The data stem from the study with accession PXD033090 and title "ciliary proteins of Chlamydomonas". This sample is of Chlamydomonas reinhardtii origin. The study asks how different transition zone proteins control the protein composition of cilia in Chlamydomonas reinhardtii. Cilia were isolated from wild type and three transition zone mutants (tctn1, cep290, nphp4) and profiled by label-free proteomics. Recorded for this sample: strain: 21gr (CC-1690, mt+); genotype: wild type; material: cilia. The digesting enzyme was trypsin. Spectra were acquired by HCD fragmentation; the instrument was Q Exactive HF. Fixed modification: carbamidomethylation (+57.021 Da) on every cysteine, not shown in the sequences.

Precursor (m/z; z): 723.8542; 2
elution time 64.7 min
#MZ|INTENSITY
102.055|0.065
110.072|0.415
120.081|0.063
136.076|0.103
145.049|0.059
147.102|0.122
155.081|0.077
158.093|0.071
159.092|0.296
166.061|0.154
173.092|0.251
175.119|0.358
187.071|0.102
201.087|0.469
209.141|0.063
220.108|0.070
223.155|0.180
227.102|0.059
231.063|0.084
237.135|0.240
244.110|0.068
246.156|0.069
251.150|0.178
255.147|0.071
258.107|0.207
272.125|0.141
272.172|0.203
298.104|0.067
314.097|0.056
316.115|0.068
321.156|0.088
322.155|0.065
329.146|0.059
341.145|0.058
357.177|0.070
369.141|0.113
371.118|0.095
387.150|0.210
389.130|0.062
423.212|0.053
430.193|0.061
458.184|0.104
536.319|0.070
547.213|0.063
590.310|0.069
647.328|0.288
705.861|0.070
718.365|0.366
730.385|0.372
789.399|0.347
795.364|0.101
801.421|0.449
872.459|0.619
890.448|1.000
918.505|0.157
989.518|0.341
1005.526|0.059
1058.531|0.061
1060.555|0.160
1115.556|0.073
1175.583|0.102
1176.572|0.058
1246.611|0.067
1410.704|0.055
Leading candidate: AEADAVTAAGGWATR
ID confidence: confident
Modifications: none
Chemical formula: C61H95N19O22
Monoisotopic mass: 1445.6899 Da
Precursor mass error: +2.7 ppm
Matched intensity: 51%
Species: Chlamydomonas reinhardtii
Marked peaks: {"immonium E": 102.06, "y1-NH3": 158.09, "immonium W": 159.09, "a2": 173.09, "y1": 175.12, "AD internal": 187.07, "b2": 201.09, "GW internal": 244.11, "ADA internal": 258.11, "b3": 272.13, "EAD-H2O internal": 298.10, "EAD internal": 316.12, "ADAV internal": 357.18, "b4-H2O": 369.14, "b4": 387.15, "y5": 590.31, "y6": 647.33, "y7": 718.37, "y8": 789.40, "y9": 890.45, "y10": 989.52, "y11": 1060.56, "y12": 1175.58, "y13": 1246.61}
Looks chimeric with: DDTGWAAGSSNLPR (2+), giving b2 231.06, y2 272.17, b4 389.13, y7 730.39, y8 801.42, y9 872.46, y11 1115.56